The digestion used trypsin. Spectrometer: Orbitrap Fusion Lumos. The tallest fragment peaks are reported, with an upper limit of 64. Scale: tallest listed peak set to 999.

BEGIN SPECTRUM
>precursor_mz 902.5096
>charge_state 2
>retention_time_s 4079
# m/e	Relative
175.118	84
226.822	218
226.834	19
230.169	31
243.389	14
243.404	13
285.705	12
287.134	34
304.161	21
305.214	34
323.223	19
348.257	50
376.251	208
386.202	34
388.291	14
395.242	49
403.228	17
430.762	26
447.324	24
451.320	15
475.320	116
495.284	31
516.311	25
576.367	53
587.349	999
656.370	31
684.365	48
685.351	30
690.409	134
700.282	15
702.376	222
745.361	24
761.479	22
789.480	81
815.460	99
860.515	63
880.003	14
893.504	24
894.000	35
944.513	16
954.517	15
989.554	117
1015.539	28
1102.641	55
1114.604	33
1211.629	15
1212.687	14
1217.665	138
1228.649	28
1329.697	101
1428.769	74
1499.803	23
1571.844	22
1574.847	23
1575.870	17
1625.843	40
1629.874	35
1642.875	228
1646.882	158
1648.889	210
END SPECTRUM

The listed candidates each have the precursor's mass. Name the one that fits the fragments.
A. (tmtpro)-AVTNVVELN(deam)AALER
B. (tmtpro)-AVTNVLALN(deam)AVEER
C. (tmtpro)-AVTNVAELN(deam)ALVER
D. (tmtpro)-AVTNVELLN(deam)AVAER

C; (tmtpro)-AVTNVAELN(deam)ALVER.

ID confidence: 99%
Marked peaks:
175.118 → y1+
304.161 → y2+
403.228 → y3+
516.311 → y4+
587.349 → y5+
702.376 → y6+
815.460 → y7+
1015.539 → y9+
1114.604 → y10+
1228.649 → y11+
1329.697 → y12+
1428.769 → y13+
376.251 → b1+
475.320 → b2+
576.367 → b3+
690.409 → b4+
789.480 → b5+
860.515 → b6+
989.554 → b7+
1102.641 → b8+
1217.665 → b9+
287.134 → y2-NH3+
386.202 → y3-NH3+
684.365 → y6-H2O+
685.351 → y6-NH3+
1211.629 → y11-NH3+
348.257 → a1+
447.324 → a2+
761.479 → a5+
893.504 → precursor-H2O++
894.000 → precursor-NH3++
305.214 → tag ion